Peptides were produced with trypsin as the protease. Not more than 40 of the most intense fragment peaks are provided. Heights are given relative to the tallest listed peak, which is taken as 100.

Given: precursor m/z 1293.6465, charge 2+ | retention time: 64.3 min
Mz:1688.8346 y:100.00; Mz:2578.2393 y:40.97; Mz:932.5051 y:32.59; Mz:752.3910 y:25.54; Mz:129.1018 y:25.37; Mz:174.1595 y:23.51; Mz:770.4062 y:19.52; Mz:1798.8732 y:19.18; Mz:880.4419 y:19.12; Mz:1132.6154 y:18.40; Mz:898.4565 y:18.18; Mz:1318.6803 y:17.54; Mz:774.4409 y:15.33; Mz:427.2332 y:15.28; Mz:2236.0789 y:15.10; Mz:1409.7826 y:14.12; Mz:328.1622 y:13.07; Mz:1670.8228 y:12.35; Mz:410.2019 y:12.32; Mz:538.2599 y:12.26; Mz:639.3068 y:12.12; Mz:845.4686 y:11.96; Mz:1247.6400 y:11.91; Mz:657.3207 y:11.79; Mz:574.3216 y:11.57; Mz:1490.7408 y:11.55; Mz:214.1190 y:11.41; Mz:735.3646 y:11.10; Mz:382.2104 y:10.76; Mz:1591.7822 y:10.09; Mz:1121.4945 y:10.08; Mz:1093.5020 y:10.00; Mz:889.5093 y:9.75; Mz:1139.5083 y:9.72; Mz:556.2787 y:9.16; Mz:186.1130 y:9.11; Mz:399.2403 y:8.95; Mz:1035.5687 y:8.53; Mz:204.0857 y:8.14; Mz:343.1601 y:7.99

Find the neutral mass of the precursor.
It comes to 2585.278 Da, via (m/z − 1.00728) × 2.

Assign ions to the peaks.
- 574.3216: y5+
- 774.4409: y7+
- 845.4686: y8+
- 932.5051: y9+
- 1132.6154: y11+
- 1247.6400: y12+
- 1318.6803: y13+
- 1490.7408: y15+
- 1591.7822: y16+
- 1688.8346: y17+
- 214.1190: b3+
- 328.1622: b4+
- 427.2332: b5+
- 556.2787: b6+
- 657.3207: b7+
- 770.4062: b8+
- 898.4565: b9+
- 129.1018: y1-H2O+
- 1670.8228: y17-H2O+
- 1798.8732: y18-H2O+
- 410.2019: b5-NH3+
- 538.2599: b6-H2O+
- 639.3068: b7-H2O+
- 752.3910: b8-H2O+
- 880.4419: b9-H2O+
- 343.1601: int(NVE)

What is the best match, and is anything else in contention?
GGVNVETLQPTGDADSISASIENALK, almost certain

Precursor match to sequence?
We calculate m/z 1293.6483, so the error is -1.4 ppm.

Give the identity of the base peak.
The peak at m/z 1688.8346 is assigned to y17+, which represents the last 17 residues (PTGDADSISASIENALK), charge 1+.

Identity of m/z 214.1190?
You are looking at b3+ at m/z 214.1190, which corresponds to the first 3 residues (GGV), charge 1+.

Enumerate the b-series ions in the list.
b3, b4, b5, b6, b7, b8 and b9.